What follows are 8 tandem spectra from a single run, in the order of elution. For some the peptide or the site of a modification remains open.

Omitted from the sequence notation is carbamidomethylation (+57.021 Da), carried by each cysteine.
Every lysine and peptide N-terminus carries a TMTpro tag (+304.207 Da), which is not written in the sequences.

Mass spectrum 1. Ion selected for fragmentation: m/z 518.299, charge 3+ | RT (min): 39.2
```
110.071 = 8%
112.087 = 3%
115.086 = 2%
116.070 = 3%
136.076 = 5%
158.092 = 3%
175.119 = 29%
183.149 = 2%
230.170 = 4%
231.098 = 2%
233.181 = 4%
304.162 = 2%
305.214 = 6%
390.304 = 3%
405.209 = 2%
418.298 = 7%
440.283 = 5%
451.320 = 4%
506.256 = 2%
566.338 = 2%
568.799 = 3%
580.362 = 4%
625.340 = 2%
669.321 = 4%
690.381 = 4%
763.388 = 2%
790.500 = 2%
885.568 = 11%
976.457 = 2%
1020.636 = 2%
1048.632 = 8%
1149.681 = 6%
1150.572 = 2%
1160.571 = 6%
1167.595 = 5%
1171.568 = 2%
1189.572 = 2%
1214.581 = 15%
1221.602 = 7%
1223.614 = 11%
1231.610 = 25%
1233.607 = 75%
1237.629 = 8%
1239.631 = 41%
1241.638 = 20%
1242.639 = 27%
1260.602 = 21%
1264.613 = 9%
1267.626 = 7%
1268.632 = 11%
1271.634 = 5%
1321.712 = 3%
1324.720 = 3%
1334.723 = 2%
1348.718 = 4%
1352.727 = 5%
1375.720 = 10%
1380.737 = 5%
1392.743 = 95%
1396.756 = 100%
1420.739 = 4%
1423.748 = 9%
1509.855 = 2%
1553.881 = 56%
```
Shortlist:
* ASNGEPLEK	tentative, 55%
Peak assignments:
- 305.214: tag ion
- 451.320: y1
- 580.362: y2
- 763.388: b5
- 790.500: y4

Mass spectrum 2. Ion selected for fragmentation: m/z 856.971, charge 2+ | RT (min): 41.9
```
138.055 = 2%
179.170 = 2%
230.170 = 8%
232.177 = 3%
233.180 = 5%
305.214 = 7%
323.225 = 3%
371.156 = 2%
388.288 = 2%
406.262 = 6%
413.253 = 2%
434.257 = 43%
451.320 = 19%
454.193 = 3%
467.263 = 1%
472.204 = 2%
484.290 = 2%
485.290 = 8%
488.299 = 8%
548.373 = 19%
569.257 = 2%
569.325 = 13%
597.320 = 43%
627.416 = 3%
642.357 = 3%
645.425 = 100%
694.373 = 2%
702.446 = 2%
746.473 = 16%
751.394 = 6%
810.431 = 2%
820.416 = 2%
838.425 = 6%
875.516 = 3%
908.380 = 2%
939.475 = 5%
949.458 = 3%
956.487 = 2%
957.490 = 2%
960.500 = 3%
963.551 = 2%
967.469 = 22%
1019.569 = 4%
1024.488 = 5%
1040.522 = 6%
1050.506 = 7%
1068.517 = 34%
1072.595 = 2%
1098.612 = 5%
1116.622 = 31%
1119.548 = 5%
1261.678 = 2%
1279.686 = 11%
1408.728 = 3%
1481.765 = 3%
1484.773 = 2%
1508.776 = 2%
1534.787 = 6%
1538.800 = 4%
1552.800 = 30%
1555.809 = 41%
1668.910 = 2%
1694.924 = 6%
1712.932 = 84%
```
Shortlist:
* EYPGSETPPK	firm, 99%
Calculated mass: 1711.9278 Da
Peak assignments:
- 305.214: tag ion
- 371.156: PGSE internal
- 406.262: a1
- 434.257: b1
- 451.320: y1
- 472.204: PGSET internal
- 548.373: y2
- 569.257: PGSETP internal
- 569.325: a2
- 597.320: b2
- 627.416: y3-H2O
- 645.425: y3
- 694.373: b3
- 746.473: y4
- 751.394: b4
- 810.431: a5
- 820.416: b5-H2O
- 838.425: b5
- 875.516: y5
- 939.475: a6
- 949.458: b6-H2O
- 967.469: b6
- 1019.569: y7
- 1040.522: a7
- 1050.506: b7-H2O
- 1068.517: b7
- 1098.612: y8-H2O
- 1116.622: y8
- 1261.678: y9-H2O
- 1279.686: y9
- 1712.932: prec

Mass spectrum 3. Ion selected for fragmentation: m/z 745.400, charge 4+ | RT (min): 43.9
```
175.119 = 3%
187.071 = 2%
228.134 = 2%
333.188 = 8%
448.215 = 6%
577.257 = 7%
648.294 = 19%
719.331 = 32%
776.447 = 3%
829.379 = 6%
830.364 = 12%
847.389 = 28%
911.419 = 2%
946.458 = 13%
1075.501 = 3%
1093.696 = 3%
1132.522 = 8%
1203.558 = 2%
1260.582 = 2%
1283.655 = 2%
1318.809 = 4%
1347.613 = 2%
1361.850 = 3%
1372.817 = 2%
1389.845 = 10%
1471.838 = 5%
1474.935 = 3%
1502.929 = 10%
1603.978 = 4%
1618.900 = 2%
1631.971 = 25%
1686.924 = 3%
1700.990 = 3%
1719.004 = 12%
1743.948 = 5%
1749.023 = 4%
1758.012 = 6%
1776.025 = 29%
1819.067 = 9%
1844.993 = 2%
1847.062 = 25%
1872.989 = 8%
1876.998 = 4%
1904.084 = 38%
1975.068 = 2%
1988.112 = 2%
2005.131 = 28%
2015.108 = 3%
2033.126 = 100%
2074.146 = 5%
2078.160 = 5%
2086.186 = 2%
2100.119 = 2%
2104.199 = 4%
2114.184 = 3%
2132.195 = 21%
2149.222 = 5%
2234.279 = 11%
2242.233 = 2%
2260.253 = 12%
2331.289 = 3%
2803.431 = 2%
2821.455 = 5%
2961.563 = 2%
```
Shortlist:
* RAEKPGAALESGAGEVQAAEDASR	firm, 99%
Calculated mass: 2977.5714 Da
Peak assignments:
- 175.119: y1
- 187.071: GE internal
- 228.134: VQ internal
- 333.188: y3
- 448.215: y4
- 577.257: y5
- 648.294: y6
- 719.331: y7
- 829.379: y8-H2O
- 830.364: y8-NH3
- 847.389: y8
- 946.458: y9
- 1075.501: y10
- 1093.696: b4
- 1132.522: y11
- 1203.558: y12
- 1260.582: y13
- 1318.809: b7
- 1347.613: y14
- 1361.850: a8
- 1372.817: b8-NH3
- 1389.845: b8
- 1474.935: a9
- 1502.929: b9
- 1603.978: a10
- 1631.971: b10
- 1700.990: b11-H2O
- 1719.004: b11
- 1758.012: b12-H2O
- 1776.025: b12
- 1819.067: a13
- 1847.062: b13
- 1904.084: b14
- 2005.131: a15
- 2015.108: b15-H2O
- 2033.126: b15
- 2104.199: a16
- 2114.184: b16-H2O
- 2132.195: b16
- 2242.233: b17-H2O
- 2260.253: b17
- 2331.289: b18

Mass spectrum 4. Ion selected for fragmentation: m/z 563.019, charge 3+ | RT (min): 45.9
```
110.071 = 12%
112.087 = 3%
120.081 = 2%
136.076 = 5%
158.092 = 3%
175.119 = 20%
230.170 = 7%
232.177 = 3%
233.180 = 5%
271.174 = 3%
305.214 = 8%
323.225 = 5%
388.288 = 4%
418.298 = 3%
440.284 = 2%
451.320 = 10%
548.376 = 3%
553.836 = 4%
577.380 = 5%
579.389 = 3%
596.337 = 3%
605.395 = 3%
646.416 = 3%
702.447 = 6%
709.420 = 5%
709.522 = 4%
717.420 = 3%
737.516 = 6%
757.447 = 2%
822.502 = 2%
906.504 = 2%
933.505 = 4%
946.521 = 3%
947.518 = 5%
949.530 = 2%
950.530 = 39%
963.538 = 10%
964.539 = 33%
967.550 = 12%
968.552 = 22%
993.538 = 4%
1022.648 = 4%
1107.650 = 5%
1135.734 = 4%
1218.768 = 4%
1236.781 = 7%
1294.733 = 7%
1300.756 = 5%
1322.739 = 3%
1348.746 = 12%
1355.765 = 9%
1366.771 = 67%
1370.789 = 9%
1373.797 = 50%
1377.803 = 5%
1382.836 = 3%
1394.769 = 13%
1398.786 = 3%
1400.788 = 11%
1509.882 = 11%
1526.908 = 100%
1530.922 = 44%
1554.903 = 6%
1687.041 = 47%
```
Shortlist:
* KPSTITYLR	good, 90%
Calculated mass: 1686.0325 Da
Peak assignments:
- 112.087: immonium R-NH3
- 136.076: immonium Y
- 158.092: y1-NH3
- 175.119: y1
- 271.174: y2-NH3
- 305.214: tag ion
- 709.522: a1
- 737.516: b1
- 933.505: y8-NH3
- 950.530: y8
- 1022.648: b4
- 1135.734: b5
- 1218.768: b6-H2O
- 1236.781: b6
- 1687.041: prec

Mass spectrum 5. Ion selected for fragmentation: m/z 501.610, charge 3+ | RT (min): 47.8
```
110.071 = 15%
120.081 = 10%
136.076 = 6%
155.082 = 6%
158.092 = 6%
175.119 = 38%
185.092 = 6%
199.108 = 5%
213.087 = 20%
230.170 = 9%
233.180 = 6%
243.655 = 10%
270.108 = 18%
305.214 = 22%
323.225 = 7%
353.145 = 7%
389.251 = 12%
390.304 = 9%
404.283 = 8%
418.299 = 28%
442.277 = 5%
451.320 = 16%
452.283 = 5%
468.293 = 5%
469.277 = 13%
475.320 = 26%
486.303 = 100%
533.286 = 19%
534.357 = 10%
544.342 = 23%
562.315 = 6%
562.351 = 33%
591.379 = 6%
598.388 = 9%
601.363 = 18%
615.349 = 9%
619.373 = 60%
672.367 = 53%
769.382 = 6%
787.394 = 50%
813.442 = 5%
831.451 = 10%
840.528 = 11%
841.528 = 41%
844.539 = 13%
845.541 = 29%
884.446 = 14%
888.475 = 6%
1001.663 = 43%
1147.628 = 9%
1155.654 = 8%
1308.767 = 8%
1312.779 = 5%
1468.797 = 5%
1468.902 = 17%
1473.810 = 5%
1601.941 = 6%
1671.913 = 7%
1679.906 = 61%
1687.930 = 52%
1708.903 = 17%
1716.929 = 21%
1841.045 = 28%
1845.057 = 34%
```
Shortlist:
* LGSGPDGEPTIR	firm, 99%
Calculated mass: 1501.8061 Da
Peak assignments:
- 155.082: GP internal
- 158.092: y1-NH3
- 175.119: y1
- 185.092: PD-CO internal
- 199.108: PT internal
- 213.087: PD internal
- 243.655: y4++
- 270.108: GPD internal
- 305.214: tag ion
- 389.251: y3
- 390.304: a1
- 418.299: b1
- 468.293: y4-H2O
- 469.277: y4-NH3
- 475.320: b2
- 486.303: y4
- 534.357: a3
- 544.342: b3-H2O
- 562.351: b3
- 591.379: a4
- 601.363: b4-H2O
- 615.349: y5
- 619.373: b4
- 672.367: y6
- 769.382: y7-H2O
- 787.394: y7
- 813.442: b6-H2O
- 831.451: b6
- 884.446: y8
- 888.475: b7

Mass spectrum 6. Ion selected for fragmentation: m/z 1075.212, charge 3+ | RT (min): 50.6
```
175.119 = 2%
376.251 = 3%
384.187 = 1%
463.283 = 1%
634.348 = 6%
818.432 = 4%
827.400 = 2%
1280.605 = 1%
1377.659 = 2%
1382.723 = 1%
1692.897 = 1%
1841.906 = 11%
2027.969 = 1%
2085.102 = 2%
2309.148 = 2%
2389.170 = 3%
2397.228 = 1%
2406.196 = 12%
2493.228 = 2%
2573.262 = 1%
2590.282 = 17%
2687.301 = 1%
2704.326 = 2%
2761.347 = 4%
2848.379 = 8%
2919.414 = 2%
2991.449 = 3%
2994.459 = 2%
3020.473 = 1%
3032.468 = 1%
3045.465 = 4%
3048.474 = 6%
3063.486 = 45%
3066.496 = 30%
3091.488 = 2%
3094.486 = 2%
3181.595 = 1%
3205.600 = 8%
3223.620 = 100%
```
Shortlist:
* ASGNPSPPALGEGPRPGPPPCVPSGGGAPER	good, 90%
Calculated mass: 3222.6165 Da
Peak assignments:
- 175.119: y1
- 376.251: b1
- 384.187: y3-NH3
- 463.283: b2
- 634.348: b4
- 818.432: b6
- 827.400: y9
- 1280.605: y13
- 1377.659: y14
- 1382.723: b12
- 1692.897: b15
- 1841.906: y19
- 2027.969: y21
- 2309.148: y24
- 2389.170: y25-NH3
- 2397.228: b22
- 2406.196: y25
- 2493.228: y26
- 2573.262: y27-NH3
- 2590.282: y27
- 2687.301: y28-NH3
- 2704.326: y28
- 2761.347: y29
- 2848.379: y30
- 3032.468: b30-NH3
- 3223.620: prec

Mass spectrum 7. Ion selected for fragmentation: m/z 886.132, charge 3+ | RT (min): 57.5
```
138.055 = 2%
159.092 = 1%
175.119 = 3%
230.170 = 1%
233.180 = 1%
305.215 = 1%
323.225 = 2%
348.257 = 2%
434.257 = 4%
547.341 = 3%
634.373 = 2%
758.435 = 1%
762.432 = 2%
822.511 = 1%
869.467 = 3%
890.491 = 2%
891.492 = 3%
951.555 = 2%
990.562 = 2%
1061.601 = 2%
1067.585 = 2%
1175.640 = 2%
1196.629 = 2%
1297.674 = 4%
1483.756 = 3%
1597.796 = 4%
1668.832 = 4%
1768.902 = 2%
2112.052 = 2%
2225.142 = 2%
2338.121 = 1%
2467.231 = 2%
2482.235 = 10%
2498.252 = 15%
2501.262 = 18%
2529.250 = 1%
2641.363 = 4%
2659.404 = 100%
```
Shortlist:
* EISQQVANWTEDENTKR	good, 90%
Calculated mass: 2655.3750 Da
Peak assignments:
- 159.092: immonium W
- 175.119: y1
- 305.215: tag ion
- 434.257: b1
- 547.341: b2
- 634.373: b3
- 762.432: b4
- 822.511: y4
- 890.491: b5
- 951.555: y5

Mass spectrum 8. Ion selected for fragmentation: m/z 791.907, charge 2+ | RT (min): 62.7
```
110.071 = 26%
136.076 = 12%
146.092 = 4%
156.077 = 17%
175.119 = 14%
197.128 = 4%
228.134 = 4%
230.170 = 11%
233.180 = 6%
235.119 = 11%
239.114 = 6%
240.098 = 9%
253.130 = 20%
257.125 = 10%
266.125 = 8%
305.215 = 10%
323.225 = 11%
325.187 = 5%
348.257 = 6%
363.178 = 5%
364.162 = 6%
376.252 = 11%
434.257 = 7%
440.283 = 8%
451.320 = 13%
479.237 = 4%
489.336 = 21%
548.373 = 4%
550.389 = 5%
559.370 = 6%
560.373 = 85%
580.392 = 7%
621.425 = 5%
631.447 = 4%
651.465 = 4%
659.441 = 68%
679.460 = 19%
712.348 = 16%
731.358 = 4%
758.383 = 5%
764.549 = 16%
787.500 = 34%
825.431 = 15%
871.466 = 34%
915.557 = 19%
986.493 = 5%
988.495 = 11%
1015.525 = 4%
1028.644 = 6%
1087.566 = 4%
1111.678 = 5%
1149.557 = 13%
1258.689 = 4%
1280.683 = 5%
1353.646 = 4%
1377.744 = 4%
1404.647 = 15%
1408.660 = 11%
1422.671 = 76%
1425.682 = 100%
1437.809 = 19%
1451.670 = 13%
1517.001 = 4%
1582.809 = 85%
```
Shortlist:
* EYDIYVSYAR	good, 90%
Calculated mass: 1581.8000 Da
Peak assignments:
- 136.076: immonium Y
- 175.119: y1
- 305.215: tag ion
- 434.257: b1
- 712.348: b3
- 758.383: y6
- 825.431: b4
- 871.466: y7
- 986.493: y8
- 988.495: b5
- 1087.566: b6
- 1149.557: y9
- 1582.809: prec

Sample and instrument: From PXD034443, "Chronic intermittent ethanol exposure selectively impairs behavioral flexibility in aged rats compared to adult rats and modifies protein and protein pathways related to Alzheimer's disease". Sample origin: Rattus norvegicus. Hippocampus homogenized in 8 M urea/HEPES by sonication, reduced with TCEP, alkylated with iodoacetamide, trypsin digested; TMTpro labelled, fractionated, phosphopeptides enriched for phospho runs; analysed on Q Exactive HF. Recorded for this sample: material: hippocampus; time: aged (70 weeks old at start); tmt mix: ethanol gavage and water gavage rats; fraction: 19. For digestion, trypsin was used. Recorded on Q Exactive HF.